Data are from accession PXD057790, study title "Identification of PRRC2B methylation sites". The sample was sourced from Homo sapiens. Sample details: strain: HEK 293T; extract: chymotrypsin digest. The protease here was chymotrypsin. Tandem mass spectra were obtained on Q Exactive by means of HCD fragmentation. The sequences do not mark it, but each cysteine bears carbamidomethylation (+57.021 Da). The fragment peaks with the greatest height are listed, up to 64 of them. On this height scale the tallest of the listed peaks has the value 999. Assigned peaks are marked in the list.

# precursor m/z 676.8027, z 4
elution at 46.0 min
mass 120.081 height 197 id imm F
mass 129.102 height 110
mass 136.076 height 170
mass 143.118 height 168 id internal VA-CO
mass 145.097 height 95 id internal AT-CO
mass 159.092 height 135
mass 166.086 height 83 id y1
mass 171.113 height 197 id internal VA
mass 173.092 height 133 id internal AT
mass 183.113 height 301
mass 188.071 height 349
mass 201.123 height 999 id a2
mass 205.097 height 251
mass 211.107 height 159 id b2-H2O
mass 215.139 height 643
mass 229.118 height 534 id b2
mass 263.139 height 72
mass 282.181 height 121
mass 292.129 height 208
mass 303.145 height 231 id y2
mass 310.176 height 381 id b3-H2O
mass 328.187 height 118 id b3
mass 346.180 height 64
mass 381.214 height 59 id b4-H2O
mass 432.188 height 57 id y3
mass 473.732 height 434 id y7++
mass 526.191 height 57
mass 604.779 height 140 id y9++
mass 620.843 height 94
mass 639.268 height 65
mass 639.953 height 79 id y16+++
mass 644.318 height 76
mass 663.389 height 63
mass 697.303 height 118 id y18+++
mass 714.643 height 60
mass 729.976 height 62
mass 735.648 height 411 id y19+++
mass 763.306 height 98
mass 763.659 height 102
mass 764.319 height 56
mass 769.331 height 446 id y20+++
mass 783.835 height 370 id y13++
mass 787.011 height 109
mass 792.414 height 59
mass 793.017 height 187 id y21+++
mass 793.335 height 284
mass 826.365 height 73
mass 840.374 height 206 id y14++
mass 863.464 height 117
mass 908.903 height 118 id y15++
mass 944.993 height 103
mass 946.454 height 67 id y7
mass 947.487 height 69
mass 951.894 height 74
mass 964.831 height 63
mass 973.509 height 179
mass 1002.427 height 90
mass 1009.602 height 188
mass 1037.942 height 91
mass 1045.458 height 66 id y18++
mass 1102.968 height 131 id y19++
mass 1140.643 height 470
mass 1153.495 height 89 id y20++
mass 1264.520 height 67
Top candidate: EVVATN[+0.9840]GDTHLGGEDFDQRVMEHF (0.98)
PTMs: deamidation on N6
Precursor error: -2.0 ppm
Explained intensity: 55%
Protein match: Endoplasmic reticulum chaperone BiP (HSPA5, P11021)
Protein positions: 243-266